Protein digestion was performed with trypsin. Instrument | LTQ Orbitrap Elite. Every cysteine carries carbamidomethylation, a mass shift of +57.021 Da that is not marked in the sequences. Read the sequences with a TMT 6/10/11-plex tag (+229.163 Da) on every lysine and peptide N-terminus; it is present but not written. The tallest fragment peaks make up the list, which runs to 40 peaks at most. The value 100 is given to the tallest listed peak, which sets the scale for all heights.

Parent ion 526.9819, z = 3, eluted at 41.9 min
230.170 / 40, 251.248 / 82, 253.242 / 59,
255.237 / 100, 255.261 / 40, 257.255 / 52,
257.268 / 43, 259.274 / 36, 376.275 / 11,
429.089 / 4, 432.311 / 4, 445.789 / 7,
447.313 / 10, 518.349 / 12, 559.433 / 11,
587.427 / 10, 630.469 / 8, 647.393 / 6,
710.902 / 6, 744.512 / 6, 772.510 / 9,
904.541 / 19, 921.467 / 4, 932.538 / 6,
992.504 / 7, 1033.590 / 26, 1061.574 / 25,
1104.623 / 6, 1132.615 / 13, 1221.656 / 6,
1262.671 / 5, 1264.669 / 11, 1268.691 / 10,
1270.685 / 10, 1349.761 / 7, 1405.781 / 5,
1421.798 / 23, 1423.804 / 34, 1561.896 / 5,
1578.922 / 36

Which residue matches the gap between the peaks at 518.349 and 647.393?
The two peaks differ by 129.044; this matches glutamate (E), residue mass 129.043.

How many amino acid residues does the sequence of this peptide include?
8 amino acid residues.

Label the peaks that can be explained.
230.170 cleaved tag, 376.275 y1, 447.313 y2, 518.349 y3, 559.433 a1, 587.427 b1, 630.469 a2, 647.393 y4, 744.512 a3, 772.510 b3, 904.541 a4, 921.467 y6, 932.538 b4, 992.504 y7, 1033.590 a5, 1061.574 b5, 1104.623 a6, 1132.615 b6, 1578.922 p

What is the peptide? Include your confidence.
KANCEAAK (confidence 99%)

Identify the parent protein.
Vigilin (A0A3Q2GMX5), residues 634 to 641.